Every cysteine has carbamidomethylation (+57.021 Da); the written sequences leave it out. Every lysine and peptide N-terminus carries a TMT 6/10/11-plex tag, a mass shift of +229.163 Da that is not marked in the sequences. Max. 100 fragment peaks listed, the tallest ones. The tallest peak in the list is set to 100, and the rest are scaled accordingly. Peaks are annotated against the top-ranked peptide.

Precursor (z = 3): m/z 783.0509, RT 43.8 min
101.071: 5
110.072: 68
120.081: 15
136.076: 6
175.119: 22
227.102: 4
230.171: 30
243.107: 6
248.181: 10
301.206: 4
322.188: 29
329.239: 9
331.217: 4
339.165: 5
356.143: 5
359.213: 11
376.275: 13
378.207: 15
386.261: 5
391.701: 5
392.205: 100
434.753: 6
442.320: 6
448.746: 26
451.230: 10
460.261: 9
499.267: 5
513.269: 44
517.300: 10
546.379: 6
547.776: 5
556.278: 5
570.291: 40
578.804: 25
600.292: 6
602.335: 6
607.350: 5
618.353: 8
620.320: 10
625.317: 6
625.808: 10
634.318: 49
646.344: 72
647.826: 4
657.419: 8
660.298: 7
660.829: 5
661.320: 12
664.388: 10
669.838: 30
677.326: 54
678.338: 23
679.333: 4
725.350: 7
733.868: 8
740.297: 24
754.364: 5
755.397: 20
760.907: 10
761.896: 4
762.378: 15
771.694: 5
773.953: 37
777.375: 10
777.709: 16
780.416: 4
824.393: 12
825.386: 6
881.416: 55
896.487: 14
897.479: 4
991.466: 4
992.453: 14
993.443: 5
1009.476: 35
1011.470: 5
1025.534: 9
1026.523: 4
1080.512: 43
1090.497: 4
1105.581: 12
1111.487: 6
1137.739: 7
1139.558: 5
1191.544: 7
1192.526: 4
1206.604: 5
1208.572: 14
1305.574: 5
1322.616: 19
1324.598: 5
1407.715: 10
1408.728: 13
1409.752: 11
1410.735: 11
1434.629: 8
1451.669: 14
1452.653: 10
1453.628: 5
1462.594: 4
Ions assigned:
175.12,y1
322.19,y2
451.23,y3
677.33,y5
339.17,y5^2
824.39,y6
881.42,y7
1009.48,y8
1080.51,y9
1208.57,y10
1322.62,y11
1451.67,y12
386.26,b2
517.30,b3
646.34,b4
392.21,b5^2
896.49,b6
448.75,b6^2
1025.53,b7
513.27,b7^2
570.29,b8^2
634.32,b9^2
669.84,b10^2
733.87,b11^2
762.38,b12^2
660.30,y5-17
991.47,y8-18
992.45,y8-17
1191.54,y10-17
1434.63,y12-17
625.32,b9-18^2
625.81,b9-17^2
660.83,b10-18^2
661.32,b10-17^2
725.35,b11-17^2
618.35,a4
777.38,p-17^3
227.10,internal PE
243.11,internal NQ
356.14,internal PEE
101.07,imm(Q)
110.07,imm(H)
120.08,imm(F)
230.17,intact tag
777.71,p-17^3+i
Rank 1: GVMEHLENQAQGFPEEFR (confident, 99%)
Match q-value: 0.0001 | Neutral mass: 2346.131 Da | Stretches of unproven order: G1-V2, P14-E15

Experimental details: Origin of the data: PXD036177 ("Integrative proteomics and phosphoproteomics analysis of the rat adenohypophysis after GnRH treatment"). The biological material was derived from Rattus norvegicus. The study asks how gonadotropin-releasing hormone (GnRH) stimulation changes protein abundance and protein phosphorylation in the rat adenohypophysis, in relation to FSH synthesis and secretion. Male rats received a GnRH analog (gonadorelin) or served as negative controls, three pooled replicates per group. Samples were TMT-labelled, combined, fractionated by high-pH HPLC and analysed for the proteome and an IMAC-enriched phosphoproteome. Sample conditions: material: adenohypophysis; multiplexed conditions: negative control and GnRH (gonadorelin) treated. Protease: trypsin. Tandem mass spectra were obtained on Q Exactive HF by means of HCD fragmentation.